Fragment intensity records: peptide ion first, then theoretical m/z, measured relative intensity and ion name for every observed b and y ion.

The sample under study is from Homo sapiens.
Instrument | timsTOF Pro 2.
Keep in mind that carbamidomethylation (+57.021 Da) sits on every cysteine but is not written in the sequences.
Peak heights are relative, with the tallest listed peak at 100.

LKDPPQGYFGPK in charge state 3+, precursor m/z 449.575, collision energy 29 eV
* 301.187: 100 [y3]
* 357.213: 71 [b3]
* 447.229: 70 [y8^2]
* 448.255: 54 [y4]
* 454.266: 79 [b4]
* 495.756: 57 [y9^2]
* 551.319: 61 [b5]
* 600.806: 65 [b11^2]
* 611.319: 36 [y5]
* 617.317: 89 [y11^2]
* 668.340: 98 [y6]
* 736.399: 65 [b7]
* 796.399: 49 [y7]
* 893.452: 41 [y8]
* 990.504: 35 [y9]

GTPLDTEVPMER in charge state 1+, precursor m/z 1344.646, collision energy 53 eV
* 484.240: 48 [b5]
* 532.255: 100 [y4]
* 631.323: 50 [y5]
* 813.399: 73 [b8]
* 861.413: 62 [y7]
* 1170.535: 50 [b11]
* 1186.577: 33 [y10]

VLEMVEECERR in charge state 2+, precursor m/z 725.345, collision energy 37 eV
* 331.220: 100 [y2]
* 342.202: 93 [b3]
* 473.243: 71 [b4]
* 572.311: 55 [b5]
* 620.293: 76 [y4]
* 701.354: 40 [b6]
* 749.336: 94 [y5]

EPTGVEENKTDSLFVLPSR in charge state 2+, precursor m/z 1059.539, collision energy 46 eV
* 359.204: 52 [y3]
* 472.288: 61 [y4]
* 571.356: 54 [y5]
* 718.425: 100 [y6]
* 742.325: 46 [b7]
* 831.509: 52 [y7]
* 856.368: 33 [b8]
* 1033.568: 41 [y9]
* 1134.615: 59 [y10]

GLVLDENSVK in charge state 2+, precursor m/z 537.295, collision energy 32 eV
* 270.181: 49 [b3]
* 383.265: 19 [b4]
* 447.256: 39 [y4]
* 576.299: 43 [y5]
* 691.326: 84 [y6]
* 804.410: 100 [y7]
* 903.478: 14 [y8]

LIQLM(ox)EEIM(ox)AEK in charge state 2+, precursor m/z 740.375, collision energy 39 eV
* 347.193: 89 [y3]
* 355.234: 80 [b3]
* 468.318: 67 [b4]
* 494.228: 55 [y4]
* 607.312: 100 [y5]
* 736.355: 91 [y6]
* 865.397: 83 [y7]
* 873.439: 63 [b7]
* 986.523: 33 [b8]
* 1012.433: 99 [y8]
* 1253.575: 61 [y10]

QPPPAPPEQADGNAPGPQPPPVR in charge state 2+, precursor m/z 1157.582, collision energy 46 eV
* 565.346: 100 [y5]
* 847.478: 64 [y8]
* 944.531: 40 [y9]
* 1128.532: 65 [b11]
* 1186.633: 34 [y12]

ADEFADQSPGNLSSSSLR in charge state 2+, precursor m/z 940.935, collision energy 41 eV
* 316.114: 58 [b3]
* 462.267: 85 [y4]
* 463.182: 97 [b4]
* 534.219: 64 [b5]
* 549.299: 36 [y5]
* 636.331: 33 [y6]
* 649.246: 55 [b6]
* 749.415: 73 [y7]
* 777.305: 77 [b7]
* 863.458: 41 [y8]
* 864.337: 68 [b8]
* 920.480: 100 [y9]
* 1017.532: 79 [y10]
* 1104.564: 51 [y11]

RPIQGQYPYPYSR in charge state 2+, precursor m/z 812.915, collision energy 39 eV
* 254.161: 100 [b2]
* 522.267: 74 [y4]
* 680.384: 74 [b6]
* 945.446: 89 [y7]
* 1103.563: 57 [b9]
* 1468.722: 54 [y12]